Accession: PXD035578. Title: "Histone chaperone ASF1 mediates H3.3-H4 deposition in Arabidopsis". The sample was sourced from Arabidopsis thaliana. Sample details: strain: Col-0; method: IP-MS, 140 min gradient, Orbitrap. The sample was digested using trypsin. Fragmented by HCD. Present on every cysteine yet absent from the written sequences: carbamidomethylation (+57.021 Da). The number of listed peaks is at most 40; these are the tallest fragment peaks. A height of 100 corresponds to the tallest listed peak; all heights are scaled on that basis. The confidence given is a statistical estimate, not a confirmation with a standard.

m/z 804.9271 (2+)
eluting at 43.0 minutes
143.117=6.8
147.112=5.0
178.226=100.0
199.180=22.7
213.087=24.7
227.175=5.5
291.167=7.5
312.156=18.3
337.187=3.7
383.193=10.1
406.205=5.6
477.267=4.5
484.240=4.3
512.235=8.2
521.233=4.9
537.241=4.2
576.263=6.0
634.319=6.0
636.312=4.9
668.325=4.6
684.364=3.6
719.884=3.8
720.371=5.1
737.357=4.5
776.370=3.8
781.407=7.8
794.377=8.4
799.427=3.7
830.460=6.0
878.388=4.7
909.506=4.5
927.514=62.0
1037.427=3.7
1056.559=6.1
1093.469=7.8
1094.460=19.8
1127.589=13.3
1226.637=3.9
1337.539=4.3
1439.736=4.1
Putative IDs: {"AVPDVAEPPSKEELK": 0.99}
Modified residues: none | Molecular formula: C71H117N17O25 | Calculated mass: 1607.8407 Da | Error: -0.6 ppm | Intensity explained: 34% | Neutral mass: 1607.840 Da
Annotation: y_1 (147.112), y_7 (830.460), y_8 (927.514), y_9 (1056.559), y_10 (1127.589), y_13^2 (719.884), b_4 (383.193), y_8-H2O (909.506), a_2 (143.117), int(VPD) (312.156), int(PDVAE) (512.235), int(PPSKEE) (668.325)